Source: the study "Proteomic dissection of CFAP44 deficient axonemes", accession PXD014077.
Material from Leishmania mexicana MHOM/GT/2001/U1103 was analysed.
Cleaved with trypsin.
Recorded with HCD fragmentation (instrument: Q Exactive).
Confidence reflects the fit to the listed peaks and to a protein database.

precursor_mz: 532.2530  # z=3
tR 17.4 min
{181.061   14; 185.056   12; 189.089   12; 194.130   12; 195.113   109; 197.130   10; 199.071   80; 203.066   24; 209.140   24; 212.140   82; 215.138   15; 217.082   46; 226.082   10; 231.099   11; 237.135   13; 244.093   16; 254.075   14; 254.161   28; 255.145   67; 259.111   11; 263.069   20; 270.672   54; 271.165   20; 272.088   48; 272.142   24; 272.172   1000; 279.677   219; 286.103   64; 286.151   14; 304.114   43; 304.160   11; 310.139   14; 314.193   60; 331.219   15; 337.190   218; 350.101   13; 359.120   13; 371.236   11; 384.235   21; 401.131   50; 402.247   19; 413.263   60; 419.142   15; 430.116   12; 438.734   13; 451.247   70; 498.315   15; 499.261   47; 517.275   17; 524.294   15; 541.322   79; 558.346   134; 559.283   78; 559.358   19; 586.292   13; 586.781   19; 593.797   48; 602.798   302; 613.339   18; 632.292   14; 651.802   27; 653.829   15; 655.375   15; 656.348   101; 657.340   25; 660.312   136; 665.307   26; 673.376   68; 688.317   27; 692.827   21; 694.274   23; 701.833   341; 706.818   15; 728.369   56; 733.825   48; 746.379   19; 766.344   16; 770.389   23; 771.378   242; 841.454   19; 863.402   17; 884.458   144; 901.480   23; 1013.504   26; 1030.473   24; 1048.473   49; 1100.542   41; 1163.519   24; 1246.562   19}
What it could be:
1) KM(+15.99)DSSEIDDQVRR, high, 99%
Modified residues: oxidation on M2
Molecular formula: C62H107N21O26S
Calculated monoisotopic mass: 1593.7417 Da
Mass error: -2.8 ppm
Matched intensity: 59%
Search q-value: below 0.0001
Precursor neutral mass: 1593.737 Da
Residues whose order the peaks leave open: S5-E6, I7-D8, Q10-V11
Peak annotations: int(DS-H2O) 185.056, int(SE-CO) 189.089, int(SE-H2O) 199.071, int(DS) 203.066, b2-CH4SO 212.140, int(SE) 217.082, int(DQ) 244.093, b2-NH3 259.111, int(M(+15.99)D) 263.069, y4-NH3++ 271.165, y4++ 279.677, int(SSE-H2O) 286.103, int(SSE) 304.114, y2-NH3 314.193, y2 331.219, y5++ 337.190, int(M(+15.99)DS) 350.101, int(DDQ) 359.120, int(QVR) 384.235, y3-NH3 413.263, int(DSSE) 419.142, y7++ 451.247, int(DQVR) 499.261, y4-NH3 541.322, y4 558.346, y9++ 559.283, y10-H2O++ 593.797, y10++ 602.798, y11-NH3++ 651.802, y5-NH3 656.348, y11++ 660.312, y5 673.376, b6 694.274, y12-CH4SO++ 701.833, y12++ 733.825, y6-H2O 770.389, y6-NH3 771.378, y7-NH3 884.458, y7 901.480, y8-NH3 1013.504, y9-NH3 1100.542